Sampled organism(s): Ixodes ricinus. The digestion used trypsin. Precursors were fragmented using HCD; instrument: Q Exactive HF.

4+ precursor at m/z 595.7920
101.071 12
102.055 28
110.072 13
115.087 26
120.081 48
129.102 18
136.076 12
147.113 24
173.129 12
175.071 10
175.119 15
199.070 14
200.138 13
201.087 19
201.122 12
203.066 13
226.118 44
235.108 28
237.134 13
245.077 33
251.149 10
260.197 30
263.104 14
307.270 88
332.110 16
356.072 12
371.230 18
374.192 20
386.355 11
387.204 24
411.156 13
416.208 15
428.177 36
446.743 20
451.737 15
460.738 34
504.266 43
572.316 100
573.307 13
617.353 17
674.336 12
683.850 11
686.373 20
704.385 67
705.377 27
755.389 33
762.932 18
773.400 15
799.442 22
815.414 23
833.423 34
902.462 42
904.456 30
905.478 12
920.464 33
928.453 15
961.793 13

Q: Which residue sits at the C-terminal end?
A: K (lysine).

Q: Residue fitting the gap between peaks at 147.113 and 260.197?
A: A gap of 113.084 fits leucine or isoleucine (L/I), residue mass 113.084.

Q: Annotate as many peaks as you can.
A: 147.113 -> y_1, 260.197 -> y_2, 504.266 -> y_4, 617.353 -> y_5, 704.385 -> y_6, 833.423 -> y_7, 904.456 -> y_8, 237.134 -> b_2, 374.192 -> b_3, 686.373 -> b_6, 773.400 -> b_7, 387.204 -> b_7^2+, 920.464 -> b_8, 460.738 -> b_8^2+, 573.307 -> b_10^2+, 674.336 -> b_12^2+, 129.102 -> y_1-H2O, 371.230 -> y_3-H2O, 815.414 -> y_7-H2O, 755.389 -> b_7-H2O, 902.462 -> b_8-H2O, 451.737 -> b_8-H2O^2+, 173.129 -> internal SL-CO, 175.071 -> internal SD-CO, 201.087 -> internal EA, 201.122 -> internal SL, 203.066 -> internal SD, 226.118 -> internal PQ, 235.108 -> internal SF, 245.077 -> internal DE, 251.149 -> internal HI, 332.110 -> internal SDE, 428.177 -> internal PQSD, 101.071 -> Q immonium, 102.055 -> E immonium, 110.072 -> H immonium, 120.081 -> F immonium

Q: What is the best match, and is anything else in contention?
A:
  VHHIAQSFPQSDEAESLDELK: almost certain

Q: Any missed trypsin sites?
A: Count: 0.

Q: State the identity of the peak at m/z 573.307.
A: The ion b_10^2+ accounts for m/z 573.307: the first 10 residues (VHHIAQSFPQ), charge 2+.